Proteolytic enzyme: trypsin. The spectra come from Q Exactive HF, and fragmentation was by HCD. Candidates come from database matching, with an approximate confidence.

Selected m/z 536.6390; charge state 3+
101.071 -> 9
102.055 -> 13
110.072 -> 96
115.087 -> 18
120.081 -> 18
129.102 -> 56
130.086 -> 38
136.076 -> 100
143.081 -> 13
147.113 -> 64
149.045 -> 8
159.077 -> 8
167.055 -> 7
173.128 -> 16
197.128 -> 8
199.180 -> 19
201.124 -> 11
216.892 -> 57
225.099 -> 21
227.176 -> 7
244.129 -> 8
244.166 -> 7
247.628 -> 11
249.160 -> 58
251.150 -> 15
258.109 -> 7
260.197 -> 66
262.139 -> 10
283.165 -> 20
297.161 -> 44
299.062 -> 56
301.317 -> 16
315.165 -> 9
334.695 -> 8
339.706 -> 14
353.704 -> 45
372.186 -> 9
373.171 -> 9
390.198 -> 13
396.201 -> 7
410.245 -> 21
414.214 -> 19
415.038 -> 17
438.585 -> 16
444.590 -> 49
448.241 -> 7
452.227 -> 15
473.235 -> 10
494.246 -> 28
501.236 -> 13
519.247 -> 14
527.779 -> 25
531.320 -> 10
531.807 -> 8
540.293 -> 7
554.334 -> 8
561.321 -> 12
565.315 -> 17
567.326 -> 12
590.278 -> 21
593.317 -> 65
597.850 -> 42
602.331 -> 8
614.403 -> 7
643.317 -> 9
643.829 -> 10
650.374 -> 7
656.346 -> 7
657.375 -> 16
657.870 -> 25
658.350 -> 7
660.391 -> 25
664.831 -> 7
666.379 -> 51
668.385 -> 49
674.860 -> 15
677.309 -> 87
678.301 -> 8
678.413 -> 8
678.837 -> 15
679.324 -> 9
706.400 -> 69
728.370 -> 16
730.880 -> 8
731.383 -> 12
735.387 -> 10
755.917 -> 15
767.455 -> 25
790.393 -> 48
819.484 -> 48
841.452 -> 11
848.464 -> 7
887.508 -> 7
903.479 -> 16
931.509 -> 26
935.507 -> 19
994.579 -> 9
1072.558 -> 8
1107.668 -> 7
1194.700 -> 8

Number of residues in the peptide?
A total of 13 residues.

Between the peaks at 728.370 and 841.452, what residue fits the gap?
Gap of 113.082 observed, consistent with residue mass 113.084 for leucine or isoleucine (L/I).

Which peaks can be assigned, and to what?
147.113	y1 +K
260.197	y2 +I
531.320	y4 +RD
668.385	y5 +H
334.695	y5 2+
767.455	y6 +V
994.579	y8 +NI
1107.668	y9 +L
554.334	y9 2+
1194.700	y10 +S
597.850	y10 2+
666.379	y11 2+ +H
444.590	y11 3+
414.214	b3 +YLH
501.236	b4 +S
728.370	b6 +LN
841.452	b7 +I
674.860	b11 2+
129.102	y1-H2O
130.086	y1-NH3
650.374	y5-H2O
657.375	y11-H2O 2+
657.870	y11-NH3 2+
396.201	b3-H2O
249.160	a2
315.165	SLN internal
452.227	HSLN internal
110.072	immonium H
136.076	immonium Y

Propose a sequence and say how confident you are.
1) YLHSLNIVHRDIK - very strong